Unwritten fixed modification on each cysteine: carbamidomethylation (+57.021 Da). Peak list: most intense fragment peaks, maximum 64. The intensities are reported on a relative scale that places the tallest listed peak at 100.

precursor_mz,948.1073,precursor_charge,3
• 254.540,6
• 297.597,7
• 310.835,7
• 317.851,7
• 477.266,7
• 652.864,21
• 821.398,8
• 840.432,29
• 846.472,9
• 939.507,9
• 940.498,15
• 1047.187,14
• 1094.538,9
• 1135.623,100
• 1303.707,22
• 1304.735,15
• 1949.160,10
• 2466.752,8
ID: VGDGDSGPNTGGM(+15.99)GAYSPAPVVTAEVHQR 60%
Precursor neutral mass: 2841.300 Da
Explained peaks: 1135.623 [y_10]; 840.432 [y_7]; 1303.707 [y_12]; 939.507 [y_8]

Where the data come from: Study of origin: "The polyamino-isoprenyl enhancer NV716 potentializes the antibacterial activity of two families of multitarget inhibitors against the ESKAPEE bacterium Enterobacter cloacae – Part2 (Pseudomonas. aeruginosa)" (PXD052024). The sample comes from Pseudomonas aeruginosa BWHPSA046. Sample details: strain: PAO1; material: total cell lysate; extract: streptavidin enrichment of desthiobiotin-clicked proteins. Digested with trypsin. Instrument = Q Exactive Plus. The software merged each recognised isotope cluster into one peak at charge 1.